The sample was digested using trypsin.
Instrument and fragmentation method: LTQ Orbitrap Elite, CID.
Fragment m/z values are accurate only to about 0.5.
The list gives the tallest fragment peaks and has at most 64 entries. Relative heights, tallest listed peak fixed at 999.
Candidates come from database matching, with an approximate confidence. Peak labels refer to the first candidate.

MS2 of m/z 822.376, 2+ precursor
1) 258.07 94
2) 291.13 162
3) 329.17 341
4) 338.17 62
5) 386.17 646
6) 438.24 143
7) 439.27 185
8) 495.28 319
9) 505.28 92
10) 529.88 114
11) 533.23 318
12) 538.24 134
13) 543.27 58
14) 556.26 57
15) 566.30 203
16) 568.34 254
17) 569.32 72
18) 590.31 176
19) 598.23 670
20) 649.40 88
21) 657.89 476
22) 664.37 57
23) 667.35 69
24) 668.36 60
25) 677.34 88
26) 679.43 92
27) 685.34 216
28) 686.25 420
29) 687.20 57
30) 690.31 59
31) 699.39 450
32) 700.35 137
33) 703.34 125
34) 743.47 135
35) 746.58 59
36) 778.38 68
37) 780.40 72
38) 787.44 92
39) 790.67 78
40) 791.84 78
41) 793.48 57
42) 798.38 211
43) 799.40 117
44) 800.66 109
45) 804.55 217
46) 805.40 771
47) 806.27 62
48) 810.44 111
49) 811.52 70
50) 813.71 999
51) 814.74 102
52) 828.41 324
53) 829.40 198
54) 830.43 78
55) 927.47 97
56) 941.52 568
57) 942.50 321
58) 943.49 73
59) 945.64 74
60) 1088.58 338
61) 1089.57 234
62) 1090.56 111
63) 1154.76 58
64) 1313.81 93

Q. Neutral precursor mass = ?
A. Applying (m/z − 1.00728) × 2 yields 1642.737 Da.

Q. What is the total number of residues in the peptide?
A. 14 residues in total.

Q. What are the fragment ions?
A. y2 338.17; y3 439.27; b6-H2O 538.24; b6 556.26; y4 568.34; y4 iso1 569.32; b7-H2O 685.34; y11++ or b7-NH3 686.25; y5 699.39; y5 iso1 700.35; b7 703.34; y12++ 743.47; b8-H2O 798.38; y6-H2O 810.44; y6-H2O iso1 811.52; precursor-H2O++ 813.71; y6 828.41; y6 iso1 829.40; b9-H2O 927.47; y7 941.52; y7 iso1 942.50; b9 945.64; y8 1088.58; y8 iso1 1089.57; y10 1313.81

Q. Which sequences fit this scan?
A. TGDGPQFLEMETYR (99%)

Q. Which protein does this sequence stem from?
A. Pyruvate dehydrogenase (Acetyl-transferring) E1 component subunit alpha (BAE27_02745, A0A1E7YQ63), residues 224 to 237.